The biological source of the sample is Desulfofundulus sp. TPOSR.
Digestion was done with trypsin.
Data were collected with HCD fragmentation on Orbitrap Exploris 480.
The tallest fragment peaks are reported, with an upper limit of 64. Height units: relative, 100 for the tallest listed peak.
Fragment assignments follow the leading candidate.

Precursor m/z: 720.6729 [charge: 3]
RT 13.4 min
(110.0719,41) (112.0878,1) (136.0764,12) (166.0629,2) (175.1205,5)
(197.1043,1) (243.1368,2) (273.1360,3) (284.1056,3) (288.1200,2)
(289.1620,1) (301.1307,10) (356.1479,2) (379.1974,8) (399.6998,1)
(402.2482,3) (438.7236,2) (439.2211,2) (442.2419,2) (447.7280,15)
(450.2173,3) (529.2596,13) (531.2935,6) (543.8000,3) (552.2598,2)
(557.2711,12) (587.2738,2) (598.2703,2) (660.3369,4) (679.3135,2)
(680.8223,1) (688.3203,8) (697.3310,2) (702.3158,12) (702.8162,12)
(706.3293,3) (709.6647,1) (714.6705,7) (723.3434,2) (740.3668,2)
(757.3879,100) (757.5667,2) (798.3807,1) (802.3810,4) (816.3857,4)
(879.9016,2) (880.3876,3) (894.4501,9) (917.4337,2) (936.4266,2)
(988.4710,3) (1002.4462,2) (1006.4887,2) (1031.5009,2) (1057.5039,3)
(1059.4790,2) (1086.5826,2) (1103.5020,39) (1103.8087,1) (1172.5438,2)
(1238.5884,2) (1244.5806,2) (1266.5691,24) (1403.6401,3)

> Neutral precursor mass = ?
By the relation M = (m/z − 1.00728) × 3, M is 2158.997 Da.

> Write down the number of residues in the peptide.
Residues: 19.

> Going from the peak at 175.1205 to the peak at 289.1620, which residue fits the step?
The two peaks differ by 114.0415; this matches asparagine (N), residue mass 114.0429.

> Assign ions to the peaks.
immonium H (110.0719), immonium R-NH3 (112.0878), immonium Y (136.0764), y1 (175.1205), b2-NH3 (197.1043), internal-EI (243.1368), internal-YH-CO (273.1360), internal-TAD (288.1200), y2 (289.1620), internal-YH (301.1307), internal-PEE (356.1479), y6 2+ (379.1974), b8-H2O 2+ (399.6998), y3 (402.2482), y7-H2O 2+ (438.7236), y7-NH3 2+ (439.2211), b4 (442.2419), y7 2+ (447.7280), b9-H2O 2+ (450.2173), y8 2+ (529.2596), y4 (531.2935), b11 2+ (552.2598), b5 (557.2711), y5 (660.3369), b7-H2O (697.3310), b13 2+ (702.3158), b13 2+ iso1 (702.8162), parent-H2O 3+ (714.6705), y12 2+ (723.3434), y6-NH3 (740.3668), y6 (757.3879), b8-H2O (798.3807), y14 2+ (802.3810), b8 (816.3857), b16 2+ (879.9016), y7 (894.4501), b9 (917.4337), b17 2+ (936.4266), b10 (988.4710), y8 (1057.5039), b11 (1103.5020), y9 (1172.5438), b12 (1266.5691), b13 (1403.6401)

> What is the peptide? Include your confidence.
* GRVEDGTTTADYHPEEINR [0.99]

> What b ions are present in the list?
b4, b5, b8, b9, b10, b11, b12, b13, b16 and b17.